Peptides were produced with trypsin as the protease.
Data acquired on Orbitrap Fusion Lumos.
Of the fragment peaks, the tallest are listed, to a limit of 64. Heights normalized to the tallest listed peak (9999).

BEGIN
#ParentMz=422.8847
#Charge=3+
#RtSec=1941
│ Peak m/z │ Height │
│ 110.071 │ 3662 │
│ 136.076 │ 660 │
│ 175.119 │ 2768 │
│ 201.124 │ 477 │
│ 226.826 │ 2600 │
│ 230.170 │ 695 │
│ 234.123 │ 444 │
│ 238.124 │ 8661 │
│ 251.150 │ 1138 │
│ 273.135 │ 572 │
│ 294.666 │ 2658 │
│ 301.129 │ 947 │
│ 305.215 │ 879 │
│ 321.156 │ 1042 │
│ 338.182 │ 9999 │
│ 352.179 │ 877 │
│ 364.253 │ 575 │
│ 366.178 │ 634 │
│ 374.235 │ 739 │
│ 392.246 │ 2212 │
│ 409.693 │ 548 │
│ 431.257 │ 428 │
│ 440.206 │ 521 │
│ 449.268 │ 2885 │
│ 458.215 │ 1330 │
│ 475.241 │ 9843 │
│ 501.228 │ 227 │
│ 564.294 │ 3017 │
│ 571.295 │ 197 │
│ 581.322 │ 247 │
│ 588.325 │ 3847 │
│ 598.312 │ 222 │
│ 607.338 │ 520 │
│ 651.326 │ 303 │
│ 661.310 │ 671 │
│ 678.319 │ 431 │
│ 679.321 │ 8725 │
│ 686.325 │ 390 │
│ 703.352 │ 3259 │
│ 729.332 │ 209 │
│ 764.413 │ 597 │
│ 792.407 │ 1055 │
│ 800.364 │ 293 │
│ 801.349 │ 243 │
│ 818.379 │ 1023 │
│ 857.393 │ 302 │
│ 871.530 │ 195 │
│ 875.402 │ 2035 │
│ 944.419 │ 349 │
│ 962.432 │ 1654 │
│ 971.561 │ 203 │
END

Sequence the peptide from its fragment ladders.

Precursor (3+) at m/z 422.8847: neutral mass 1265.632 Da.

The y series goes from the C-terminus, and its starting value is water plus a proton (19.018):
y1 175.119: +156.101 = R
y2 338.182: +163.063 = Y
y3 475.241: +137.059 = H
y4 588.325: +113.084 = L/I
y5 703.352: +115.027 = D
y6 818.379: +115.027 = maybe D
y7 875.402: +57.023 = G
Mass difference, last y ion to MH+: 391.24 = S with the terminal +304.21

In the b series, reading runs from the N-terminus and begins at a proton (1.007):
b1 392.246: +391.239 = S with the terminal +304.21
b2 449.268: +57.022 = G
b3 564.294: +115.026 = maybe D
b4 679.321: +115.027 = D
b5 792.407: +113.086 = L/I
How far from the last b ion to MH+ minus water? 456.22 = an open gap

From these steps alone: [+304.2071]-SG<gap 115.026>DLHYR. Mass does not tell L from I, so L stands for either.

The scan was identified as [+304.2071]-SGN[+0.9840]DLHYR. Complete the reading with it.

115.026: N[+0.9840], 115.027 by calculation
Peptide mass: 1265.633 Da (calculated).

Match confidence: 99%
Identified fragments: 110.071 imm H; 136.076 imm Y; 175.119 y1; 238.124 y3++; 251.150 internal LH; 273.135 internal HY-CO; 294.666 y4++; 301.129 internal HY; 305.215 cleaved tag; 321.156 y2-NH3; 338.182 y2; 352.179 y5++; 364.253 a1; 366.178 internal DLH; 392.246 b1; 409.693 y6++; 431.257 b2-H2O; 449.268 b2; 458.215 y3-NH3; 475.241 y3; 564.294 b3; 571.295 y4-NH3; 588.325 y4; 651.326 a4; 661.310 b4-H2O; 679.321 b4; 686.325 y5-NH3; 703.352 y5; 764.413 a5; 792.407 b5; 800.364 y6-H2O; 801.349 y6-NH3; 818.379 y6; 857.393 y7-H2O; 875.402 y7